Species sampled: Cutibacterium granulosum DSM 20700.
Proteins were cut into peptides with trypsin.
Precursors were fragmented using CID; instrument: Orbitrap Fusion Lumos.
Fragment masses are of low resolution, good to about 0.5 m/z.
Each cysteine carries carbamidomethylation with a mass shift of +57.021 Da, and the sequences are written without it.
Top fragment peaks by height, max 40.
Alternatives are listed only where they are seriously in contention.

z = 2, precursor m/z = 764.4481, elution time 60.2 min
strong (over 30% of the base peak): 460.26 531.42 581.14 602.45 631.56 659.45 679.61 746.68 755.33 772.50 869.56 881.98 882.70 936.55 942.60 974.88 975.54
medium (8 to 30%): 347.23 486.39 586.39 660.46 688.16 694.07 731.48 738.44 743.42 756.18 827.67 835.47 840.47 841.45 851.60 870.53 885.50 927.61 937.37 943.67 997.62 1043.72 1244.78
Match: VAIGGSTGLIGAALATR
Match confidence: 0.99
PTMs: none; Formula: C66H118N20O21; Calculated monoisotopic mass: 1526.8780 Da; Mass error: +2.4 ppm; Bonds covered: 11 of 16; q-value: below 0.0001; Source protein: Oxidoreductase (L860_00390, A0A9X5R3J8); Species: Cutibacterium granulosum; Observed mass: 1526.882 Da; Order not fixed by the main ion series: V1-A2, G4-S6, A15-R17
Fragment ions:
347.23: y3+
460.26: y4+
531.42: y5+
602.45: y6+
659.45: y7+
772.50: y8+
885.50: y9+
942.60: y10+
1043.72: y11+
1244.78: y14+
679.61: y15++
586.39: b7+
869.56: b10+
997.62: b12+
738.44: b9-H2O+
851.60: b10-H2O+
755.33: parent-H2O++
660.46: y7+ isotope
870.53: b10+ isotope
943.67: y10+ isotope